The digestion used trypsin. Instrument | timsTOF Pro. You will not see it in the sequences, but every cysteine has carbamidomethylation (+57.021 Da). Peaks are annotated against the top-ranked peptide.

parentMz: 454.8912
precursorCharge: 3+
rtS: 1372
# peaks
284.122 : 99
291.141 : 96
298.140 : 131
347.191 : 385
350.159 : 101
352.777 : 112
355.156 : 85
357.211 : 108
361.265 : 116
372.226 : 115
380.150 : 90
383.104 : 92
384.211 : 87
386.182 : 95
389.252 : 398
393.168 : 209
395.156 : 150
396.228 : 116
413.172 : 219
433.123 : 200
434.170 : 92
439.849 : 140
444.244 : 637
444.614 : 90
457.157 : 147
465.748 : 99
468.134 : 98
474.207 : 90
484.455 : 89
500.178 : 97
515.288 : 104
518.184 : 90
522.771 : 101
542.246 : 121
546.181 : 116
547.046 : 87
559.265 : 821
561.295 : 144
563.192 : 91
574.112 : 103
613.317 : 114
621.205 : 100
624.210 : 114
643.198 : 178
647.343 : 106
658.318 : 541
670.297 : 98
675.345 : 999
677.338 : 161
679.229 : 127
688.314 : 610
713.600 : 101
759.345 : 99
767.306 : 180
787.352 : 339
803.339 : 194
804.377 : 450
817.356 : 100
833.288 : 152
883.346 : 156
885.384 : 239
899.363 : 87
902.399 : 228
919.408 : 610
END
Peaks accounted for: y3 = 347.191, y4 = 444.244, y5 = 559.265, y6 = 688.314, y7 = 803.339, b3 = 389.252, b6 = 675.345, b7 = 804.377, b8 = 919.408, y5-NH3 = 542.246, y6-H2O = 670.297, y7-H2O^2 = 393.168, y8-H2O = 899.363, b3-NH3 = 372.226, b6-NH3 = 658.318, b7-NH3 = 787.352, b8-NH3 = 902.399, a3 = 361.265, internal-DPA = 284.122, internal-PAE = 298.140, internal-DEDP = 457.157
Best candidate: KLFGNDEDPAEK
Assignment confidence: 99%
PTMs: none | Mass error: +4.0 ppm | Explained intensity: 59% | Precursor neutral mass: 1361.652 Da